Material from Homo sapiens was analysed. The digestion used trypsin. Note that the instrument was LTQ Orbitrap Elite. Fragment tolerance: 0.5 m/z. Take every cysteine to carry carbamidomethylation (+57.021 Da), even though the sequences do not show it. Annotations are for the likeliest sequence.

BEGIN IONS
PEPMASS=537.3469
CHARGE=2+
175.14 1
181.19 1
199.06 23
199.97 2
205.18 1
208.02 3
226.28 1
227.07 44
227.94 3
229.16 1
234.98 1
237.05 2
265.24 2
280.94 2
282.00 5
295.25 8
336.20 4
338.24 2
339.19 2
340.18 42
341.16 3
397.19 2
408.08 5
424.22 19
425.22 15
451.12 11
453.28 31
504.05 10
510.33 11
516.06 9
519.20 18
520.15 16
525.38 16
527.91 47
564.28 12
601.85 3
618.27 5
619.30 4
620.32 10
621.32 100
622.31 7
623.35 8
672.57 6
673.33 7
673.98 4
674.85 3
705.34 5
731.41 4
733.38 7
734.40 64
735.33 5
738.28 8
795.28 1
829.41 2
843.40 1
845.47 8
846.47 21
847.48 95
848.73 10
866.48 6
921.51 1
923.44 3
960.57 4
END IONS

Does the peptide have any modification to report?
Yes. Reportable: a SILAC label on K11.

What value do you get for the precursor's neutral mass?
1072.679 Da, where the mass equals 2 times (m/z − 1.00728).

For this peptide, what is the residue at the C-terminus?
Lysine, i.e. K.

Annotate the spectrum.
* 199.06 = a2
* 208.02 = y2
* 227.07 = b2
* 336.20 = y4
* 340.18 = b3
* 424.22 = y9 2+
* 451.12 = y5
* 453.28 = b4
* 510.33 = b5
* 527.91 = p-H2O 2+
* 564.28 = y6
* 621.32 = y7
* 622.31 = y7 13C
* 623.35 = b6
* 734.40 = y8
* 735.33 = y8 13C
* 738.28 = b7
* 829.41 = y9-H2O
* 847.48 = y9
* 866.48 = b9
* 923.44 = b10
* 960.57 = y10

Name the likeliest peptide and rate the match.
ILILGLDGAGK[Label:2H(4)], 0.99

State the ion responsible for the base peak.
m/z 621.32 represents y7, namely the last 7 residues (GLDGAGK), charge 1+.